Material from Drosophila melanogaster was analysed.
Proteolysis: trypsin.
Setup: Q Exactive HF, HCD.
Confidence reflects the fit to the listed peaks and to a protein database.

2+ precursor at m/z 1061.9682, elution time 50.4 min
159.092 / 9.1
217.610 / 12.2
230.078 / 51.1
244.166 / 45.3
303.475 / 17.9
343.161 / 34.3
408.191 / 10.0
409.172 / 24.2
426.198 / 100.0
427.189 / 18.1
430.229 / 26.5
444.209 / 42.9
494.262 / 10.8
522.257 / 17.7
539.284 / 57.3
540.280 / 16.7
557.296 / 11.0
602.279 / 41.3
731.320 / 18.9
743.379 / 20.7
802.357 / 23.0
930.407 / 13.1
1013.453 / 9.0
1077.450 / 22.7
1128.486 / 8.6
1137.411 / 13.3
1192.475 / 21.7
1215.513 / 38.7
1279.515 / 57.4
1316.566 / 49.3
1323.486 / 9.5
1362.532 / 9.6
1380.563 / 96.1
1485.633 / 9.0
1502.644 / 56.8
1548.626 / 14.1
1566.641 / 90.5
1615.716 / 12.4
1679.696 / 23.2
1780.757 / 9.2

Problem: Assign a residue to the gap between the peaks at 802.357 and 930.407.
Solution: The observed gap, 128.050, agrees with the residue mass of glutamine (Q), 128.059.

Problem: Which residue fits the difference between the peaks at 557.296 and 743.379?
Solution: For a gap of 186.083, the match is tryptophan (W), with residue mass 186.079.

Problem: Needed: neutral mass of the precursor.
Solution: 2121.922 Da, which is the difference m/z − 1.00728 multiplied by 2.

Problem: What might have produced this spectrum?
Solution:
  DNLTLWTSDM(ox)QAEGDGEPK [0.99]

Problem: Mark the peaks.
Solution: 159.092 immonium W, 230.078 b2, 244.166 y2, 343.161 b3, 426.198 b4-H2O, 427.189 b4-NH3, 430.229 y4, 444.209 b4, 539.284 b5-H2O, 557.296 b5, 602.279 y6, 731.320 y7, 743.379 b6, 802.357 y8, 930.407 y9, 1013.453 y10-CH4SO, 1077.450 y10, 1128.486 y11-CH4SO, 1192.475 y11, 1215.513 y12-CH4SO, 1279.515 y12, 1316.566 y13-CH4SO, 1362.532 y13-H2O, 1380.563 y13, 1502.644 y14-CH4SO, 1548.626 y14-H2O, 1566.641 y14, 1615.716 y15-CH4SO, 1679.696 y15, 1780.757 y16

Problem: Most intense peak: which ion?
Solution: What appears at m/z 426.198 is b4-H2O, namely the first 4 residues (DNLT), charge 1+ after loss of water.